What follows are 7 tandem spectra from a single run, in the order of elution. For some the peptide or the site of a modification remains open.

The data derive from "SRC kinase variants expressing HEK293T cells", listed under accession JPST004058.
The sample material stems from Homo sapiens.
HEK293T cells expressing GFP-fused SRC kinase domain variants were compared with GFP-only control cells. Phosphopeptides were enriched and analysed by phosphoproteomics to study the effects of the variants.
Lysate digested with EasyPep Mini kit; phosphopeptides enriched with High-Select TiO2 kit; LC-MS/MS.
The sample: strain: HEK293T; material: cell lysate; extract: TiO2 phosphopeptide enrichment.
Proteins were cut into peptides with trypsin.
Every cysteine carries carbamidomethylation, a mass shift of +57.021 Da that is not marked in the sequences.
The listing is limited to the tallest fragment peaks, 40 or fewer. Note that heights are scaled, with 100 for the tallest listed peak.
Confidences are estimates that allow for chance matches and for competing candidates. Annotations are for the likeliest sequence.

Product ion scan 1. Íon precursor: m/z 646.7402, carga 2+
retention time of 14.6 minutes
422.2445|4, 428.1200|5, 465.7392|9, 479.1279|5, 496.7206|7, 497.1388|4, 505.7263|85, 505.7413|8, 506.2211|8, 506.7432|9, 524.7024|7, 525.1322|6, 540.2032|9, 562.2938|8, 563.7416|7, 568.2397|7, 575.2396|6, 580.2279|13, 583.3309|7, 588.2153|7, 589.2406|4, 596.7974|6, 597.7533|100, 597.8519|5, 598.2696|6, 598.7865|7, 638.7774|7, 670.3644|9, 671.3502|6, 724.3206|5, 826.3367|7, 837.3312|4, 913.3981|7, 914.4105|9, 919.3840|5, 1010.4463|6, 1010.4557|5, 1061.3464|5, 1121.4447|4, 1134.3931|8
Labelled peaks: 428.12 -> int PY(+79.97)S, 496.72 -> y8-H2O 2+, 505.73 -> y8 2+, 583.33 -> y5, 597.75 -> prec-H3PO4 2+, 670.36 -> y6, 913.40 -> y7, 1010.45 -> y8
Peptide call: S(+79.97)DPY(+79.97)STGHLR
Confidence: probable, 90%

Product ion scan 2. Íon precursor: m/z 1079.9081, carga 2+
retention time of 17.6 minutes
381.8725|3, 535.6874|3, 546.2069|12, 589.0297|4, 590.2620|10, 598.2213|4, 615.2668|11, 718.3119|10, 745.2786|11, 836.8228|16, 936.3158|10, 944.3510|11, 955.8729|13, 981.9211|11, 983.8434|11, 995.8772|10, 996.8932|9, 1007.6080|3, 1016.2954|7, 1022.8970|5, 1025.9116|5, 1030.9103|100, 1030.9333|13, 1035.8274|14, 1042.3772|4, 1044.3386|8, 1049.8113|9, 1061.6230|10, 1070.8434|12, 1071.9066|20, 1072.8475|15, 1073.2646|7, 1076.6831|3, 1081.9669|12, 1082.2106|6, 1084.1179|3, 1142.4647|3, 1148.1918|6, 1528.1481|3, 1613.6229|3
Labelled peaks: 546.21 -> b6, 718.31 -> y6, 936.32 -> b10-H2O, 1030.91 -> prec-H3PO4 2+, 1042.38 -> y20-H2O 2+, 1613.62 -> y15
Peptide call: GSEGSQS(+79.97)PGSSVDDAEDDPSR
Confidence: unlikely, 20%
Other contenders: GSEGSQSPGSSVDDAEDDPS(+79.97)R (unlikely, 15%); GSEGSQSPGSS(+79.97)VDDAEDDPSR (unlikely, 10%); GSEGSQSPGS(+79.97)SVDDAEDDPSR (unlikely, 10%)

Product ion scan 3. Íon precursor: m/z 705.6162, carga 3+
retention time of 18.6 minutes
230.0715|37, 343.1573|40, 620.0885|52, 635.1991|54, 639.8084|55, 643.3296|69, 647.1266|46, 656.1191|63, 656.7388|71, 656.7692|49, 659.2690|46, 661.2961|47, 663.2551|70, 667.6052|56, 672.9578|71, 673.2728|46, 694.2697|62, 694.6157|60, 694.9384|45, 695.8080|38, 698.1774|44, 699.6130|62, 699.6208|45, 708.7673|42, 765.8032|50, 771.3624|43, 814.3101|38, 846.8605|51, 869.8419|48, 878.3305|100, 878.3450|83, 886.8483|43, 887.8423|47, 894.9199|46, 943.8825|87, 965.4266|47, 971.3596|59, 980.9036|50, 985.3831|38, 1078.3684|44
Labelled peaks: 343.16 -> b3, 667.61 -> y15 3+, 672.96 -> prec-H3PO4 3+, 673.27 -> b10 2+, 699.61 -> prec-H2O 3+, 708.77 -> y10 2+, 814.31 -> y12-NH3 2+, 878.33 -> y13-NH3 2+, 886.85 -> y13 2+, 965.43 -> b8
Peptide call: NDIQDLHEY(+79.97)HSGY(+79.97)VHK
Confidence: likely, 80%
Other contenders: NDIQDLHEY(+79.97)HS(+79.97)GYVHK (unlikely, 5%)

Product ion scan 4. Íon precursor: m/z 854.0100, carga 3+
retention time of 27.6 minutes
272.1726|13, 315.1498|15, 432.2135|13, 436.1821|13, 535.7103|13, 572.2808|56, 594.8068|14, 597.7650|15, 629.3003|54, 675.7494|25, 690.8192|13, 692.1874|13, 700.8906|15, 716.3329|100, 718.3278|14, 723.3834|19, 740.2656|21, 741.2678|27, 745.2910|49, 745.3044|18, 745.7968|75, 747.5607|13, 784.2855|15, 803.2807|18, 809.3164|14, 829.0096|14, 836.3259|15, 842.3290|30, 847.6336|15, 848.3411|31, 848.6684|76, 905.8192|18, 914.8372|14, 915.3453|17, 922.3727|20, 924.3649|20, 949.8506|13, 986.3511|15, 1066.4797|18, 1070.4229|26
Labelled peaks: 315.15 -> y6 2+, 572.28 -> y5, 629.30 -> y6, 716.33 -> y7, 848.34 -> prec-NH3 3+, 848.67 -> prec-NH3 3+ isotope, 922.37 -> b9-NH3, 986.35 -> b19-NH3 2+
Peptide call: QDHPSSMGVYGQES(+79.97)GGFSGPGENR
Confidence: unlikely, 30%
Other contenders: QDHPSSMGVY(+79.97)GQESGGFSGPGENR (unlikely, 25%)

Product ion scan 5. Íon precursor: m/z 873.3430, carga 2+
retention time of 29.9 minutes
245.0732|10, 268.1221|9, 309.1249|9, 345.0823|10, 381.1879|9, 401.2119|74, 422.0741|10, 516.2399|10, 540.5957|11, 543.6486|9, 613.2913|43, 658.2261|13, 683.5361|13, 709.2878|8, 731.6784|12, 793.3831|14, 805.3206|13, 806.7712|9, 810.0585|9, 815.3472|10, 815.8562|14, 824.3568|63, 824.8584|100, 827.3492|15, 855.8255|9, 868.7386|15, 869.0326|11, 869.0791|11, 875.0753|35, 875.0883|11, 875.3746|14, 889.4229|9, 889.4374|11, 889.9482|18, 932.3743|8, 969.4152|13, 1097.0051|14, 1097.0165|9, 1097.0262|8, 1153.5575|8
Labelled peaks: 401.21 -> y3, 516.24 -> y4, 613.29 -> y5, 824.36 -> prec-H3PO4 2+, 824.86 -> prec-H3PO4 2+ isotope, 969.42 -> y7
Peptide call: HELS(+79.97)TEY(+79.97)IPDPER
Confidence: possible, 60%
Other contenders: HELST(+79.97)EY(+79.97)IPDPER (unlikely, 20%); HELS(+79.97)T(+79.97)EYIPDPER (unlikely, 10%)

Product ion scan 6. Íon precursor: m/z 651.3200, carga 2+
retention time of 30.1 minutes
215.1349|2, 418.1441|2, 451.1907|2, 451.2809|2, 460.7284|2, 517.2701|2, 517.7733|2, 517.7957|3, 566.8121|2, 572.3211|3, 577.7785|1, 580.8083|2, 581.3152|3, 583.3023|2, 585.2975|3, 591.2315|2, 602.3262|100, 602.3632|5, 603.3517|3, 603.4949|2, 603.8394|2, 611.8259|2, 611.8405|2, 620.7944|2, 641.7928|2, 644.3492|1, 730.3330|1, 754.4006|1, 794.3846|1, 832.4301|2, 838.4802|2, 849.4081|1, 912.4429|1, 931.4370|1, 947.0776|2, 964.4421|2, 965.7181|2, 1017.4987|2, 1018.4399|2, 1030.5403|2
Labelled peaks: 451.19 -> b4, 460.73 -> y7-H3PO4 2+, 517.27 -> y8-H3PO4 2+, 517.77 -> y8-H3PO4 2+ isotope, 566.81 -> y9-H3PO4 2+, 602.33 -> prec-H3PO4 2+, 964.44 -> b8, 1018.44 -> y7
Peptide call: AVLS(+79.97)ERDLYR
Confidence: probable, 95%

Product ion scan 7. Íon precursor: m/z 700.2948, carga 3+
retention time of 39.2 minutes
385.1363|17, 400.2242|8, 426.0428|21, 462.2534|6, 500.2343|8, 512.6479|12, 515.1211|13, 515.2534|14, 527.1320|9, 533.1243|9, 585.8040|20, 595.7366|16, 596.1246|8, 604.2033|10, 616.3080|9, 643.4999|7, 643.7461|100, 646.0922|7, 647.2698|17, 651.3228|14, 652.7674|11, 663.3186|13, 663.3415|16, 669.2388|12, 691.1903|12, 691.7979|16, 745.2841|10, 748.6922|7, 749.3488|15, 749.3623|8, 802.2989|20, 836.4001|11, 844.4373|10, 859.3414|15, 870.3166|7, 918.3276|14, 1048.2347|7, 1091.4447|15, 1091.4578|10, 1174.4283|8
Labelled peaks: 400.22 -> y3, 515.25 -> y4, 749.35 -> b8, 749.36 -> y6, 836.40 -> y7, 1091.44 -> b10
Peptide call: AAFGISDSY(+79.97)VDGSSFDPQR
Confidence: likely, 80%
Other contenders: AAFGISDSYVDGS(+79.97)SFDPQR (unlikely, 5%)